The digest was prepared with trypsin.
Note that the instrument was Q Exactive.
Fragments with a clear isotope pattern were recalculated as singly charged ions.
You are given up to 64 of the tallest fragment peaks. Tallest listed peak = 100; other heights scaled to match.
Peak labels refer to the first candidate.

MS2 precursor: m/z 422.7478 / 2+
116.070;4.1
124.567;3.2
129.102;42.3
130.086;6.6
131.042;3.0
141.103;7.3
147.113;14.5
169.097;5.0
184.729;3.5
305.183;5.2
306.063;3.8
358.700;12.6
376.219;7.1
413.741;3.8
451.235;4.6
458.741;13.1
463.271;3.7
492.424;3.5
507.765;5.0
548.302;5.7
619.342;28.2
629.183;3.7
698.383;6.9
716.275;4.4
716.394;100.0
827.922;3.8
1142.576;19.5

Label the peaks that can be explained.
147.113 (y1 +K) | 305.183 (y3 +GT) | 376.219 (y4 +A) | 548.302 (y6 +TA) | 619.342 (y7 +A) | 716.394 (y8 +P) | 358.700 (y8²⁺) | 698.383 (b8) | 129.102 (y1-H2O) | 130.086 (y1-NH3) | 413.741 (parent-H2O²⁺) | 141.103 (internal PA-CO) | 169.097 (internal PA)

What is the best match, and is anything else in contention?
KPATAAGTK (confidence 0.99)